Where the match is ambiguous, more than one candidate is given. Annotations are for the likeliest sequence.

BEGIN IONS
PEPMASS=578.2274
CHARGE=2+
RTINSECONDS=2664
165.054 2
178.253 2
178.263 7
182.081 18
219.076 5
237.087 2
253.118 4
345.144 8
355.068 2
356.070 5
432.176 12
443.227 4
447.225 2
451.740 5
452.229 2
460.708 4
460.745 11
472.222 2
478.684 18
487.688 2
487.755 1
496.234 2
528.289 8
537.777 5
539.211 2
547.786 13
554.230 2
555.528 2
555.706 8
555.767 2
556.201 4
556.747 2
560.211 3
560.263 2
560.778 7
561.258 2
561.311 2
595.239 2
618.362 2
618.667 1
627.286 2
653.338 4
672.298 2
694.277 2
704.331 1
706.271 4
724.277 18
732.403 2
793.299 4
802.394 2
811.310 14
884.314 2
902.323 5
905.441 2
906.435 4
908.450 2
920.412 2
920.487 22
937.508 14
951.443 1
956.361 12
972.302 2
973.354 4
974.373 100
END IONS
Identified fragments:
y1 182.081
y2 345.144
y3 432.176
y4 595.239
b6-H2O 706.271
b6 724.277
b7-H2O 793.299
b7 811.310
b8-H2O 956.361
b8 974.373
Putative peptide: QTESDYSYY
Conf.: 0.98
PTMs: none; Elemental formula: C51H66N10O21; Calculated mass: 1154.4404 Da; Mass error: -0.1 ppm; Cleavages seen: 4 of 8; From protein: UDP-glucose:glycoprotein glucosyltransferase 2 (UGGT2, Q9NYU1); Residues: 79-87; Protein's organism: Homo sapiens

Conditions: organism=Homo sapiens. Sample conditions: material: brain tumor tissue; clinical group: medulloblastoma; extract: HLA class I immunoprecipitation (W6/32). Measurement was carried out with no protease digestion. Precursors were fragmented using CID; instrument: Orbitrap Fusion Lumos.